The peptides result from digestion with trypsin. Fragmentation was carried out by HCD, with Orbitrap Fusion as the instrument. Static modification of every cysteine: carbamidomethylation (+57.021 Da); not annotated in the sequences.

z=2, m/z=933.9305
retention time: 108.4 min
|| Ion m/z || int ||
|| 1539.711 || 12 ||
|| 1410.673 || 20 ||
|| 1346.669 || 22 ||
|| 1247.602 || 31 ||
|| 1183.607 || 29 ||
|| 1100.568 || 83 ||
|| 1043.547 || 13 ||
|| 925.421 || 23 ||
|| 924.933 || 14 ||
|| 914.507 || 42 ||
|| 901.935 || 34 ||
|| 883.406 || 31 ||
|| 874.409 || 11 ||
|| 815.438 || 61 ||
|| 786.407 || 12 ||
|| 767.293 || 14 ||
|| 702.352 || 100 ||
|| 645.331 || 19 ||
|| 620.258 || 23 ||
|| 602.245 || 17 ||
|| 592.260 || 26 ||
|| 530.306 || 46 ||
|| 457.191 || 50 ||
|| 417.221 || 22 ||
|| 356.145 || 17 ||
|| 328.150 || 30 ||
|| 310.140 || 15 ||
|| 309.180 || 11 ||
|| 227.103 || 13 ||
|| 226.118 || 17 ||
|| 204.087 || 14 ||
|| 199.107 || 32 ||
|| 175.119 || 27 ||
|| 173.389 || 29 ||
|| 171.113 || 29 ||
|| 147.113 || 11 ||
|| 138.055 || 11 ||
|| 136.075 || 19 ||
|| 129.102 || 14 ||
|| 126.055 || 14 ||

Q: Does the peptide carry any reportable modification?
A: Yes, specifically oxidation on M6.

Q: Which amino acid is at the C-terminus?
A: R (arginine).

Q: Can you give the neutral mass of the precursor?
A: The expression (m/z − 1.00728) × 2 evaluates to 1865.846 Da.

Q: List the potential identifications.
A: TPEEYM[Oxidation]GEVIGDLNQR
How sure: confident

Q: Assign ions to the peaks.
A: 136.08 -> imm. Y; 171.11 -> a2; 175.12 -> y1; 199.11 -> b2; 227.10 -> internal PE; 310.14 -> b3-18; 328.15 -> b3; 356.15 -> internal PEE; 417.22 -> y3; 457.19 -> b4; 530.31 -> y4; 592.26 -> a5; 602.25 -> b5-18; 620.26 -> b5; 645.33 -> y5; 702.35 -> y6; 767.29 -> b6; 815.44 -> y7; 874.41 -> y15-18^2+; 883.41 -> y15^2+; 901.94 -> p-64^2+; 914.51 -> y8; 924.93 -> p-18^2+; 925.42 -> p-17^2+; 1043.55 -> y9; 1100.57 -> y10; 1183.61 -> y11-64; 1247.60 -> y11; 1346.67 -> y12-64; 1410.67 -> y12; 1539.71 -> y13

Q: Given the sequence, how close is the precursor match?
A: From the calculated m/z, 933.9305, an error of -0.1 ppm follows.

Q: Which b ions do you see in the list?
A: b2, b3, b4, b5 and b6.

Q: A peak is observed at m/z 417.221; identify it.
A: Ion y3 is the peak at m/z 417.221: the last 3 residues (NQR), charge 1+.